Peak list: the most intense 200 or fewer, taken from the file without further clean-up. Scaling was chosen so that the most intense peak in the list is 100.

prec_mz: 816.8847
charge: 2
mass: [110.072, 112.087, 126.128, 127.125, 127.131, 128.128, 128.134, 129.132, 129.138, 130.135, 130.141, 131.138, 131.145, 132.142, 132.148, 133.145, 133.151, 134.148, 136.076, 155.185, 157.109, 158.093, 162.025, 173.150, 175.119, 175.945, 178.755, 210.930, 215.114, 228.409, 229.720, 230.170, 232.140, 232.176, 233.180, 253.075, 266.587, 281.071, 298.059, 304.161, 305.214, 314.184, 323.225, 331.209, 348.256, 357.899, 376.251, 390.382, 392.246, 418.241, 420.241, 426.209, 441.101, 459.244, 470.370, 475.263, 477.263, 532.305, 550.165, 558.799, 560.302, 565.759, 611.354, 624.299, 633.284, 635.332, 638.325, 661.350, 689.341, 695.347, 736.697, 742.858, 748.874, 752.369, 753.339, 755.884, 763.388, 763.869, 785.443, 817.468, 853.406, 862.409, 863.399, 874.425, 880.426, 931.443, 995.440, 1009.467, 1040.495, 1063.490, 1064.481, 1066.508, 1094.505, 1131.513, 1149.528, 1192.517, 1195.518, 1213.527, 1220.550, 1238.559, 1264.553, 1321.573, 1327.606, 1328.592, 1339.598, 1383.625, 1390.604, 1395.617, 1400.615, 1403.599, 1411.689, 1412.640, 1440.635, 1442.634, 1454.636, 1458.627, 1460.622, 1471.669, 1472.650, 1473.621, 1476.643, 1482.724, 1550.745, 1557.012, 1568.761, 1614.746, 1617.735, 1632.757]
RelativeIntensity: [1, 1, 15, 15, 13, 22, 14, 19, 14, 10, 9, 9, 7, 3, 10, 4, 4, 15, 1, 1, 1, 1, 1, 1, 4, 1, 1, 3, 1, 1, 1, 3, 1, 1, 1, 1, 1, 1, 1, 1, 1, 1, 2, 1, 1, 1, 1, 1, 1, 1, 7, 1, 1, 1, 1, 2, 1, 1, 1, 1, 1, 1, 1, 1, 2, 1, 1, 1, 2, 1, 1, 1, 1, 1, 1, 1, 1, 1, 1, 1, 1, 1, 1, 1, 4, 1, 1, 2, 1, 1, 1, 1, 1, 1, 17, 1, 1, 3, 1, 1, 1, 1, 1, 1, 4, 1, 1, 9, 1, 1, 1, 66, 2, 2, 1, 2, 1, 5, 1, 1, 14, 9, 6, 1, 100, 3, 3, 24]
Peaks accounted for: 112.09 [imm. R-NH3] | 126.13 [reporter] | 127.13 [reporter] | 127.13 [reporter] | 128.13 [reporter] | 128.13 [reporter] | 129.13 [reporter] | 129.14 [reporter] | 130.14 [reporter] | 130.14 [reporter] | 131.14 [reporter] | 131.15 [reporter] | 132.14 [reporter] | 132.15 [reporter] | 133.15 [reporter] | 133.15 [reporter] | 134.15 [reporter] | 136.08 [imm. Y] | 157.11 [y1-H2O] | 158.09 [y1-NH3] | 175.12 [y1] | 215.11 [y2-NH3] | 232.14 [y2] | 305.21 [tag ion] | 314.18 [y3-NH3] | 331.21 [y3] | 392.25 [a1] | 418.24 [y4] | 420.24 [b1] | 475.26 [y5] | 477.26 [b2] | 560.30 [b3-CH4SO] | 624.30 [b3] | 638.33 [y6] | 689.34 [b4-CH4SO] | 695.35 [y7] | 752.37 [y8] | 753.34 [b4] | 862.41 [y9-H2O] | 874.43 [b6-CH4SO] | 880.43 [y9] | 931.44 [b7-CH4SO] | 995.44 [b7] | 1009.47 [y10] | 1094.51 [b8-CH4SO] | 1149.53 [y12-CH4SO] | 1195.52 [y12-H2O] | 1213.53 [y12] | 1238.56 [b10-CH4SO] | 1383.63 [b11-H2O] | 1440.64 [b12-H2O] | 1632.76 [p]
Peptide matches:
1. [TMTpro]-DGM[Oxidation]EQGGYGSVGR 90%
Modified residues: a TMTpro tag on the N-terminus and oxidation on M3 | Bonds covered: 12 of 12 | Protein match: Heterogeneous nuclear ribonucleoprotein H3 isoform X1 (HNRNPH3, A0A9F2QW23) | Residues: 284-296 | Organism: Python bivittatus | Order not shown by the fragments: none

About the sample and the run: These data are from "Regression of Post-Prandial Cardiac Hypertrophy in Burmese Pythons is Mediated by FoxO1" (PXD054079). Sample: Python bivittatus. Sample details: material: heart ventricle tissue; mixed: pooled feeding timepoints (TMT multiplex). The proteins were cleaved with trypsin. Mass spectrometer used: Q Exactive HF-X. Fragment m/z values are singly charged equivalents where a charge could be assigned, and as recorded otherwise.